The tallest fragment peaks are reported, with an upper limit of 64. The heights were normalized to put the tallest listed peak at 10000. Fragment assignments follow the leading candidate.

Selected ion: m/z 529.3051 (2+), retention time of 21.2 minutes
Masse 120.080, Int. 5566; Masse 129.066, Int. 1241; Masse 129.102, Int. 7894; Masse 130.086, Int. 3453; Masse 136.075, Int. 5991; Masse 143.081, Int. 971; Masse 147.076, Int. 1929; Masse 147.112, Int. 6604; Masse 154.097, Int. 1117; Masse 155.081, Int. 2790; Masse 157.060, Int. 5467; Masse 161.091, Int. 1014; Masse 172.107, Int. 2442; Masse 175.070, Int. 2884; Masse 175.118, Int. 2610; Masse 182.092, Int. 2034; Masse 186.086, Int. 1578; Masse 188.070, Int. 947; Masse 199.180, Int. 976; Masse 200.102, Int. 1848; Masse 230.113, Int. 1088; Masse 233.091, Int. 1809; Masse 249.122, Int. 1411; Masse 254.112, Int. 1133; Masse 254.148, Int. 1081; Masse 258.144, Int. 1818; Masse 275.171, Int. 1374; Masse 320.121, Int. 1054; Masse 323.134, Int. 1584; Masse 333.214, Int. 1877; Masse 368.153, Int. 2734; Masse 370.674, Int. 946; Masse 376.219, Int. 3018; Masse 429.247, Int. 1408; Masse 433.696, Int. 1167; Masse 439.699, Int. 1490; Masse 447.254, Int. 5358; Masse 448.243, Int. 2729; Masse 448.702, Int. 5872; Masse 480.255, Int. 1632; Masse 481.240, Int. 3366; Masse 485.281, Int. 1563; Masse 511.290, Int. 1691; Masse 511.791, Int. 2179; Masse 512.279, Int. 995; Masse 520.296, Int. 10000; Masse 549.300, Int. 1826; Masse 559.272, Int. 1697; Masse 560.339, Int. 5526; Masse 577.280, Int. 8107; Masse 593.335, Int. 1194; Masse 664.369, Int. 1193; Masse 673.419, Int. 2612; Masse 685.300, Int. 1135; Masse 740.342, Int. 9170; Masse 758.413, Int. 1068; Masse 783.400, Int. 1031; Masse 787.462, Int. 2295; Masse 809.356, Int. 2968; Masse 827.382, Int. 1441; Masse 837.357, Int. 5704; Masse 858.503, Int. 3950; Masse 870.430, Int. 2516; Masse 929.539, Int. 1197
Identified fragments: 520.296: precursor-H2O(2+); 129.102: y1-H2O; 147.112: y1; 560.339: y5; 447.254: y4; 858.503: y8; 130.086: y1-NH3; 481.240: b5-NH3; 376.219: y3; 368.153: b4-NH3; 673.419: y6; 172.107: a2; 787.462: y7; 182.092: b2-H2O; 200.102: b2; 258.144: y2-NH3; 480.255: b5-H2O; 429.247: y4-H2O; 275.171: y2; 929.539: y9; 593.335: b6-H2O; 664.369: b7-H2O; 254.112: b3-NH3
What it could be:
1. QAANLLATQK [very high]
Mods: none
Chemical formula: C45H80N14O15
Theoretical neutral mass: 1056.5928 Da
Error: +2.7 ppm
Matched intensity: 42%
Bond coverage: 9 of 9
Neutral mass: 1056.596 Da
Order not shown by the fragments: none

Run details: Sample from Caenorhabditis elegans. For digestion, trypsin was used. Spectra were recorded on Orbitrap Exploris 480 using HCD fragmentation.